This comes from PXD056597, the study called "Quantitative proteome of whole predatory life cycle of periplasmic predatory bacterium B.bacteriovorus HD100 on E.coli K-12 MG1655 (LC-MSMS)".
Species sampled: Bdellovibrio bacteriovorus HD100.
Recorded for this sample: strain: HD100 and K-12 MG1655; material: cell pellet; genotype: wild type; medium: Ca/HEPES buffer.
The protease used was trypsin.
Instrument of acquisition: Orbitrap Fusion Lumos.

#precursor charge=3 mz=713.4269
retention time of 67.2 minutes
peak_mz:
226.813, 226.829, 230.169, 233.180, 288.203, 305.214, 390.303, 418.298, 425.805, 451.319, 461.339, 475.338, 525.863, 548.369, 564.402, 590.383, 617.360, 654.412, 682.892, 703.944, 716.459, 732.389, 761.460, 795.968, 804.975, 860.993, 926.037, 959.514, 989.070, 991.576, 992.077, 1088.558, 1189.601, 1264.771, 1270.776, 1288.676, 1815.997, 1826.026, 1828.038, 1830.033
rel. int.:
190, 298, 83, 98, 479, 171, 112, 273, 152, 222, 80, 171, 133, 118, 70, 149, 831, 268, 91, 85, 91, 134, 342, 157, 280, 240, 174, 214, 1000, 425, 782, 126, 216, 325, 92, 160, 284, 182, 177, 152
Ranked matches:
  (+304.21)-IK(+304.21)VTEQVDSIEIR (0.99)
Formula: C82[13C]14H166N20[15N]4O29
Monoisotopic mass: 2137.2604 Da
Mass error: -0.7 ppm
Bond coverage: 10 of 12
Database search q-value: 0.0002
From protein: histidine kinase (Bd1657, Q6MMH4)
Residues: 423-435
Marked peaks:
  617.360 y5
  288.203 y2
  761.460 b8(2+)
  804.975 b9(2+)
  418.298 b1
  654.412 b6(2+)
  860.993 y12(2+)
  1189.601 y10
  959.514 y8
  926.037 b11(2+)
  305.214 cleaved tag
  475.338 b3(2+)
  1288.676 y11
  795.968 b9-H2O(2+)
  425.805 b2(2+)
  590.383 b5(2+)
  732.389 y6
  525.863 b4(2+)
  1088.558 y9
  390.303 a1
  703.944 b7(2+)